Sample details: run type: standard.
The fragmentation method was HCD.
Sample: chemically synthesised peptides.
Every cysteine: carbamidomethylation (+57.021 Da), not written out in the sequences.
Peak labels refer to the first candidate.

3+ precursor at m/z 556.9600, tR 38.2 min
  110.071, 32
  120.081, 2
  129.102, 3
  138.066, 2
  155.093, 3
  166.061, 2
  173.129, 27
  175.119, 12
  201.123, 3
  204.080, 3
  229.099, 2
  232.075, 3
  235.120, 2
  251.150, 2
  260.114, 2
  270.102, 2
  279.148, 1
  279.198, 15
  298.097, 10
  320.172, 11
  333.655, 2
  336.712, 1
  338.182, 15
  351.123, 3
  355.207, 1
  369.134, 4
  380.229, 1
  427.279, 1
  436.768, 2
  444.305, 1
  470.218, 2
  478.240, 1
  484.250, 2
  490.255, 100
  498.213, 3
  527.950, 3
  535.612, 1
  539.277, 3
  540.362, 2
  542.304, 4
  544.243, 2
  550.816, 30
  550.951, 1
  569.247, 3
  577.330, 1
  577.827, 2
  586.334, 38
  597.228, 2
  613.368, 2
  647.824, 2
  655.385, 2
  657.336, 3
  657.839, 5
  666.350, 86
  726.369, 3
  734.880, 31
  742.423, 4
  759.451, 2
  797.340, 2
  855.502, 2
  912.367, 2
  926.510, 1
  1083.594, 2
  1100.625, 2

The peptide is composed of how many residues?
14 residues long.

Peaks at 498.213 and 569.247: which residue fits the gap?
Taking the difference yields 71.034, in agreement with alanine (A), residue mass 71.037.

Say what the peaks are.
490.255 y12 3+; 666.350 y11 2+; 586.334 y10 2+; 110.071 immonium H; 734.880 y12 2+; 550.816 y9 2+; 173.129 a2; 338.182 b3; 279.198 y4 2+; 175.119 y1; 320.172 b3-H2O; 298.097 internal HC; 657.839 y11-NH3 2+; 742.423 y6-NH3; 542.304 y9-NH3 2+; 369.134 internal HCA; 204.080 internal CA-CO; 498.213 b4; 569.247 b5; 201.123 b2; 726.369 y12-NH3 2+; 527.950 y13 3+; 232.075 internal CA; 759.451 y6; 577.827 y10-NH3 2+; 1083.594 y9-NH3; 544.243 internal PMLSD; 855.502 y7-NH3; 470.218 a4; 270.102 internal HC-CO; 333.655 b6 2+; 229.099 internal PM; 540.362 y4-NH3; 797.340 b7; 1100.625 y9; 655.385 y5-NH3; 436.768 y7 2+; 251.150 internal IH; 444.305 y3; 427.279 y3-NH3; 336.712 y5 2+; 577.330 y10-H2O 2+; 380.229 y6 2+

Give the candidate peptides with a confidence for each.
SIHCAPMLSDILRR 99%